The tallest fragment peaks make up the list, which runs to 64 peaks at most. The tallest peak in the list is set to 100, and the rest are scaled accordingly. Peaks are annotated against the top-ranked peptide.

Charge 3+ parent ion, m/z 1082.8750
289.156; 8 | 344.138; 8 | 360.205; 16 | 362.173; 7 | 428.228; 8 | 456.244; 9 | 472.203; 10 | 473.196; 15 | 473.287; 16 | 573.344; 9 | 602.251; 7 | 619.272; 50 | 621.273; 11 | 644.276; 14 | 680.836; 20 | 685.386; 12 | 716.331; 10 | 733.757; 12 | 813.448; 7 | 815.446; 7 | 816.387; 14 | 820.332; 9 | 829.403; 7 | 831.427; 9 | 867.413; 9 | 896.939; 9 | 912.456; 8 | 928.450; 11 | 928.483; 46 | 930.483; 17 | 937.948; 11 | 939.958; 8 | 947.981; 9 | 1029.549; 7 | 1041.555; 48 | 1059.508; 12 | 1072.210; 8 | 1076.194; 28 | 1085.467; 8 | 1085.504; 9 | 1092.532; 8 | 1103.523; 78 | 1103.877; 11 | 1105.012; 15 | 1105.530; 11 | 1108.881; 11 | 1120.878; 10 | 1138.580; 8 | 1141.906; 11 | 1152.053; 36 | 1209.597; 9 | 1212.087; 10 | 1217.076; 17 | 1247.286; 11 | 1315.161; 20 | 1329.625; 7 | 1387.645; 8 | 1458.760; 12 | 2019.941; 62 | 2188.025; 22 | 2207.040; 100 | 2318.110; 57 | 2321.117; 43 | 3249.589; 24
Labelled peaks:
ion	m/z
y2	289.156
y3	360.205
internal-IWQ	428.228
internal-NEVI	456.244
b4	472.203
y4	473.287
b5-NH3	602.251
b5	619.272
y12++	680.836
b6	716.331
y7	815.446
b7	829.403
y16++	867.413
b8	928.483
y18-NH3++	937.948
b9	1041.555
y20++	1103.523
y22++	1209.597
y19	2019.941
y20-H2O	2188.025
Peptide matches:
- LDDQFPLVIWQTGSGTQSNMNVNEVIANR: 90%
Modified residues: none
Theoretical neutral mass: 3245.5775 Da
Mass error: +7.9 ppm
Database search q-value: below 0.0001
Neutral mass: 3245.603 Da
Stretches of unproven order: L1-Q4, Q11-G13, S14-Q17, S18-V22, N23-V25, N28-R29

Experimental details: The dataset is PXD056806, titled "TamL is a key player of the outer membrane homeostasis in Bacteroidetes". Derived from Flavobacterium johnsoniae. Sample conditions: medium: CYE medium. The proteins underwent trypsin digestion. Which instrument? timsTOF Pro.